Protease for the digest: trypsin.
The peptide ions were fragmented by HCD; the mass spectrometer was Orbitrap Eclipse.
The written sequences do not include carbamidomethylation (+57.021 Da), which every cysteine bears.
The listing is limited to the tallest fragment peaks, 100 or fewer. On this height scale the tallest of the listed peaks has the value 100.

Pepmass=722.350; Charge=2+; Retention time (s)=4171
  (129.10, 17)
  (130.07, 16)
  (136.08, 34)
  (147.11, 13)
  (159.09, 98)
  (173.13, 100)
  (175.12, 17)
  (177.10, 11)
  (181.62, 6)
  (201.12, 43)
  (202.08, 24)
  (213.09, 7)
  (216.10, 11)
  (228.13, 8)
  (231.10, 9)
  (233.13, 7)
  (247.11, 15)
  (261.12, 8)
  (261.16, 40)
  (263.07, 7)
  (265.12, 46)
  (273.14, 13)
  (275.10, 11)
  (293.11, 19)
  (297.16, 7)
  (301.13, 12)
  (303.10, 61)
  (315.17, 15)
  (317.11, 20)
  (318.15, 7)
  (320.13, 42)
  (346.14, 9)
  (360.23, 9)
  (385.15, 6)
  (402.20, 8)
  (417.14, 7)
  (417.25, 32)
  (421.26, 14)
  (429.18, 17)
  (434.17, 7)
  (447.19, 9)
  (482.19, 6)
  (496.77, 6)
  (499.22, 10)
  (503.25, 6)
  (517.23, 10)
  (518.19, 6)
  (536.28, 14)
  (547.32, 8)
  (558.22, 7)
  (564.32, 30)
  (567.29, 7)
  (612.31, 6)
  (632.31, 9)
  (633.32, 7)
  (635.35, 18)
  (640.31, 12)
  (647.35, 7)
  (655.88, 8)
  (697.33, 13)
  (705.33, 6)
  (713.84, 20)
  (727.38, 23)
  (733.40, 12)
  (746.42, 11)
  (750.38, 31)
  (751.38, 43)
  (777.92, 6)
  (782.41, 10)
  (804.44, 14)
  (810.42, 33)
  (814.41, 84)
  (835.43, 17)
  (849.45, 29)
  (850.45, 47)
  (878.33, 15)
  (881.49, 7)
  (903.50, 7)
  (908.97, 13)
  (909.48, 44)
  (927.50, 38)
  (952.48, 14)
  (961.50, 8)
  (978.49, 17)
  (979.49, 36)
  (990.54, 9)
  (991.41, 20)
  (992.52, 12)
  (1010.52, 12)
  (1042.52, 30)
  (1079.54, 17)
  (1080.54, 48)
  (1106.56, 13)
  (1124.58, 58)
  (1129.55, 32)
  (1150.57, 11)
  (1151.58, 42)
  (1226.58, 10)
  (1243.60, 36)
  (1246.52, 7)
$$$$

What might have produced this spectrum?
YPIEHGIVTNWD
ID confidence: confident, 99%
Not ruled out: none

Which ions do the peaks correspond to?
136.08 -> immonium Y; 159.09 -> immonium W; 233.13 -> a2; 261.12 -> b2; 297.16 -> int(VTN-H2O); 315.17 -> int(VTN); 320.13 -> y2; 417.14 -> y3-NH3; 434.17 -> y3; 496.77 -> b9-H2O++; 503.25 -> b4; 518.19 -> y4-NH3; 632.31 -> y11-NH3++; 640.31 -> b5; 647.35 -> int(PIEHGI); 697.33 -> b6; 713.84 -> precursor-NH3++; 810.42 -> b7; 881.49 -> a8; 909.48 -> b8; 992.52 -> b9-H2O; 1106.56 -> b10-H2O; 1124.58 -> b10